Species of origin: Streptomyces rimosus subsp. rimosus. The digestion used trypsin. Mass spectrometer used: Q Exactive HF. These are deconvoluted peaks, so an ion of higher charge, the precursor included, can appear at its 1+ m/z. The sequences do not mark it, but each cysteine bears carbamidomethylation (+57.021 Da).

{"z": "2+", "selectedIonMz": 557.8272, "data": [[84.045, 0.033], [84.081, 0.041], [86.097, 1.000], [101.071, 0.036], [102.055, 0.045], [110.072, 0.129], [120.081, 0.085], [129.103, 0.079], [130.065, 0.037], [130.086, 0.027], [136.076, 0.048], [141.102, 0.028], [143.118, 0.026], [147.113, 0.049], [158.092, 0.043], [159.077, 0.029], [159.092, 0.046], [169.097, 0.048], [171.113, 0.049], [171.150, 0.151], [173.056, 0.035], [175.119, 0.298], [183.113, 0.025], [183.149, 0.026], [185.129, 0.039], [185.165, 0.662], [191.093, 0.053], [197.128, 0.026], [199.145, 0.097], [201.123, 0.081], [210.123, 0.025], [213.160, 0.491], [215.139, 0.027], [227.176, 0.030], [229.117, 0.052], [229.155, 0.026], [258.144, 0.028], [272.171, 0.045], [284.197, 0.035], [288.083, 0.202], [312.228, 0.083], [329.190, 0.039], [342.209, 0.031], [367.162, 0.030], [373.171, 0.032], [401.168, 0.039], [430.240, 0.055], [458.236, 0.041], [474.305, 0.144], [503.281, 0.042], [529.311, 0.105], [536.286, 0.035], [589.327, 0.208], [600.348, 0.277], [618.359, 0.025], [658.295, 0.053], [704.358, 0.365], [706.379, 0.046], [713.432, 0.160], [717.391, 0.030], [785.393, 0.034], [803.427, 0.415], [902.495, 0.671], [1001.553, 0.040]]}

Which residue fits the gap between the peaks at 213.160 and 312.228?
The step is 99.068; valine (V) has residue mass 99.068 and matches it.

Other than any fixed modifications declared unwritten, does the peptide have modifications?
No, none to report.

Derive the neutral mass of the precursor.
1113.640 Da, the result of (m/z minus 1.00728) times 2.

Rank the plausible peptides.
{"LVVVDDSIVR": "very high, 99%"}

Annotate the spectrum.
86.097 -> immonium L/I, 158.092 -> y1-NH3+, 171.150 -> int. VV-CO, 175.119 -> y1+, 183.113 -> int. SI-H2O, 185.165 -> a2+, 199.145 -> int. VV, 201.123 -> int. SI, 213.160 -> b2+, 312.228 -> b3+, 474.305 -> y4+, 589.327 -> y5+, 704.358 -> y6+, 803.427 -> y7+, 902.495 -> y8+

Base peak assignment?
The identity of the m/z 86.097 peak is immonium L/I: the immonium ion of leucine or isoleucine.

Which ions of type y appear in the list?
y1, y4, y5, y6, y7 and y8.

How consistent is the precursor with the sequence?
The computed m/z is 557.8270; the error is therefore +0.4 ppm.

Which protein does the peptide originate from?
Amidophosphoribosyltransferase (purF, A0ABY3Z4F9), residues 373 to 382.